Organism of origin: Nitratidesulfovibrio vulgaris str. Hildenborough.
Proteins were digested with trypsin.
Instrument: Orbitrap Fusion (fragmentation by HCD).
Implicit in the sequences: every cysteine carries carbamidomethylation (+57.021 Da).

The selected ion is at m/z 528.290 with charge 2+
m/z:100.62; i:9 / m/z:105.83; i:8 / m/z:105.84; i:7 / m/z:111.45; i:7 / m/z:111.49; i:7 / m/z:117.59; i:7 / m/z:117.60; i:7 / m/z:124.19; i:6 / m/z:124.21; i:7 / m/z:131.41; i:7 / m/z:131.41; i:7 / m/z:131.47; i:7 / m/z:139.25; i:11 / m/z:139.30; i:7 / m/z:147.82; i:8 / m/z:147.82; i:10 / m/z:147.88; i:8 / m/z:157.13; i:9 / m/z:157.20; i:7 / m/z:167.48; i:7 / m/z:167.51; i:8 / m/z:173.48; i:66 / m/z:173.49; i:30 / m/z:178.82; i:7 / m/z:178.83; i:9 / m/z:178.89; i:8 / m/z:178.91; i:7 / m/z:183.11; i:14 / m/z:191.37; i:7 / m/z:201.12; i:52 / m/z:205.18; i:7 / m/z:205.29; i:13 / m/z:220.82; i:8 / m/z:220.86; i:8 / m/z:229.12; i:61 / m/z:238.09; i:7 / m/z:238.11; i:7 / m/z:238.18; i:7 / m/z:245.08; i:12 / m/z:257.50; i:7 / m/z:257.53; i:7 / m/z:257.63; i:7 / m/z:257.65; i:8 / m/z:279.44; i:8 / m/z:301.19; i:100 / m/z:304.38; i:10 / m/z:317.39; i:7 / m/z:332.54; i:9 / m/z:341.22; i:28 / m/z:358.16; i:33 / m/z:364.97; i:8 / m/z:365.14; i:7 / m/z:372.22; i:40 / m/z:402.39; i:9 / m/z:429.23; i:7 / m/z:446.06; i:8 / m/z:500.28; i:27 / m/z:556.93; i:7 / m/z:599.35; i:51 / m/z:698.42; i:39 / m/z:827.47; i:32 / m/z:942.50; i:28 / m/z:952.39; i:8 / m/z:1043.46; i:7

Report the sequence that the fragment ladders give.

Precursor: m/z 528.290; charge: 2+; neutral mass: 1054.565 Da.

Start at 19.018 (water plus a proton) and follow the y series from the C-terminus:
y 301.19: +282.17 = a gap, not read here
y 372.22: +71.03 = A
y 500.28: +128.06 = Q
y 599.35: +99.07 = V
y 698.42: +99.07 = V
y 827.47: +129.05 = E
y 942.50: +115.03 = D
Delta (MH+ - last y): 113.07 = L/I

Take a proton (1.007) as the start and read the b series from the N-terminus:
b2 229.12: +228.11 = a gap that could be D + L/I, or E + V, or M + P
b3 358.16: +129.04 = E

So far the sequence reads LDEVVQA[gap 282.17], with masses in place of the unread parts. I and L are not distinguished.

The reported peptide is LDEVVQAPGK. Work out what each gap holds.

The gap of 282.17 is PGK, calculated 282.169.
The peptide's calculated mass is 1054.566 Da.

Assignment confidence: 99%
Interpreted peaks: 301.19 y3; 372.22 y4; 500.28 y5; 599.35 y6; 698.42 y7; 827.47 y8; 942.50 y9; 229.12 b2; 358.16 b3; 201.12 a2; 245.08 internal DE